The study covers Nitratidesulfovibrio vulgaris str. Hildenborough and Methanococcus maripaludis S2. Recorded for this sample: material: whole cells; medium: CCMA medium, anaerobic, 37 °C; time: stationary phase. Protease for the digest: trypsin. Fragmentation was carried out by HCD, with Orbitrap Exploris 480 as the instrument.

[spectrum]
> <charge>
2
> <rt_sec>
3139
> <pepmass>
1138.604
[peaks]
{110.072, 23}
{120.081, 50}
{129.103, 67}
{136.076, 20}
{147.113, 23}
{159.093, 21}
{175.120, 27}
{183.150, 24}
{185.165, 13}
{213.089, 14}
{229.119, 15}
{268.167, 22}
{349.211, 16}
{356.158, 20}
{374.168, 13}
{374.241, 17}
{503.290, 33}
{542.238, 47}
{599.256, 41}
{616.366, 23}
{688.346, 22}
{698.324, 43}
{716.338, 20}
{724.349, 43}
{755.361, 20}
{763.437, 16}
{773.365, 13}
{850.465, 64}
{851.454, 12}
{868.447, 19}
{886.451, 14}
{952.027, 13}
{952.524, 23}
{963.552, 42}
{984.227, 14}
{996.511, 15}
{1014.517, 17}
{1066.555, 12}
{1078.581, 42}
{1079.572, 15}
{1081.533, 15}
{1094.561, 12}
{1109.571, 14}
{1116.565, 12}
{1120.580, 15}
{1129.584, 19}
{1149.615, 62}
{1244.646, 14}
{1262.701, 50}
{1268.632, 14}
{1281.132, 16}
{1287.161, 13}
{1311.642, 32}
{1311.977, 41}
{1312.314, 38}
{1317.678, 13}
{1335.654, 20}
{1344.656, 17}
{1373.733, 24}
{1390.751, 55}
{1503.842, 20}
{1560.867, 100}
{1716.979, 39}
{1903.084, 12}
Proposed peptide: SGAGTWGVGLQLADISFIENLK [secure]
Formula: C103H162N26O32
Bonds covered: 15 of 21
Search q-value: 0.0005
Source protein: Porin (DVU_0799, Q72DY0)
Specificity: one end was not made by the enzyme
Peak annotations: 147.113 -> y1, 374.241 -> y3, 503.290 -> y4, 616.366 -> y5, 763.437 -> y6, 850.465 -> y7, 963.552 -> y8, 1078.581 -> y9, 1149.615 -> y10, 1262.701 -> y11, 1390.751 -> y12, 1503.842 -> y13, 1560.867 -> y14, 1716.979 -> y16, 952.027 -> y17²⁺, 374.168 -> b5, 716.338 -> b8, 773.365 -> b9, 886.451 -> b10, 1014.517 -> b11, 129.103 -> y1-H2O, 1373.733 -> y12-NH3, 356.158 -> b5-H2O, 542.238 -> b6-H2O, 599.256 -> b7-H2O, 698.324 -> b8-H2O, 755.361 -> b9-H2O, 868.447 -> b10-H2O, 1109.571 -> b12-H2O, 688.346 -> a8, 1129.584 -> precursor-H2O²⁺, 229.119 -> DI internal, 120.081 -> imm F, 159.093 -> imm W, 952.524 -> y17²⁺+i